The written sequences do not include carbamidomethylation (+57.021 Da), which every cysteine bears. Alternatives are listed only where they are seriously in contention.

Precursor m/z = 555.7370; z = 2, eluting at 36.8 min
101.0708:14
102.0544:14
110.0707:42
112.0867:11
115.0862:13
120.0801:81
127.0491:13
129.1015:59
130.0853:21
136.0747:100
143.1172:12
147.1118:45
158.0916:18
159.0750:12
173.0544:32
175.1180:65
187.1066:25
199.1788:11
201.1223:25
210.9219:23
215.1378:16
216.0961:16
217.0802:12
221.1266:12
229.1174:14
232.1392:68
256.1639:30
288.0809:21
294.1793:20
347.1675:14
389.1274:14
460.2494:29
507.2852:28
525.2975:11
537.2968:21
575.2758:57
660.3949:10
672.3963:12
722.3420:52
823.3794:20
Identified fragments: 175.1180 y1 +R, 232.1392 y2 +G, 347.1675 y3 +D, 460.2494 y4 +I, 575.2758 y5 +D, 722.3420 y6 +F, 173.0544 b2 +DG, 288.0809 b3 +D, 389.1274 b4 +T, 158.0916 y1-NH3, 201.1223 int(DI-CO), 217.0802 int(DT), 229.1174 int(DI), 112.0867 imm. R-NH3, 120.0801 imm. F
Suggested sequence: DGDTFDIDGR
Certainty: 99%
Modified residues: none
Precursor mass error: -2.8 ppm
Explained intensity: 46%
Cleavages seen: 8 of 9
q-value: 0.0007
Residues whose order the peaks leave open: D1-G2

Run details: The digestion used trypsin. Measurements were performed with Q Exactive HF-X as the instrument.